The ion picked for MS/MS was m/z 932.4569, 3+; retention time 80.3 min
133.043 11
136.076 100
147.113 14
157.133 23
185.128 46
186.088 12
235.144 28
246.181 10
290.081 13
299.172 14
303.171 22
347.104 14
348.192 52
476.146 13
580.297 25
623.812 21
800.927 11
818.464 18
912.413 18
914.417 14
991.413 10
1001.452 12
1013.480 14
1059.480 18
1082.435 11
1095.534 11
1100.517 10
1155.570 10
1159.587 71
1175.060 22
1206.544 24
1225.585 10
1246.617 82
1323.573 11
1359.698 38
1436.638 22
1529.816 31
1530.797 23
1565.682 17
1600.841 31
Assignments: 147.113 (y(1) +K) | 246.181 (y(2) +V) | 818.464 (y(7)) | 1159.587 (y(10) +PED) | 580.297 (y(10)(2+)) | 1246.617 (y(11) +S) | 623.812 (y(11)(2+)) | 1359.698 (y(12) +I) | 1529.816 (y(14) +GL) | 1600.841 (y(15) +A) | 800.927 (y(15)(2+)) | 1175.060 (y(21)(2+)) | 185.128 (b(2) +IA) | 348.192 (b(3) +Y) | 1082.435 (b(9)) | 1323.573 (b(12) +IAG) | 157.133 (a(2)) | 290.081 (internal C(+57.02)E) | 347.104 (internal C(+57.02)EG) | 476.146 (internal C(+57.02)EGE) | 133.043 (imm C(cam)) | 136.076 (imm Y)
ID: IAYVC(+57.02)EGEC(+57.02)IAGLISPEDSKEEVVK (99%)
Formula: C120H195N29O43S2
Theoretical neutral mass: 2794.3405 Da
Precursor error: +3.0 ppm
Bond coverage: 13 of 24
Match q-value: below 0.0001

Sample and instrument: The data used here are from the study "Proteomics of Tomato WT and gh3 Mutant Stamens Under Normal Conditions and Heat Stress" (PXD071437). Species: Solanum lycopersicum. Proteomes of tomato Micro-Tom wild type and gh3 mutant stamens are compared. Stamens from 10 mm buds were sampled under normal conditions and after 5 days of heat stress. The design tests genotype and heat effects. Conditions of this sample: strain: Micro-Tom; material: stamens from 10 mm floral buds. The digestion used trypsin. Recorded on Q Exactive.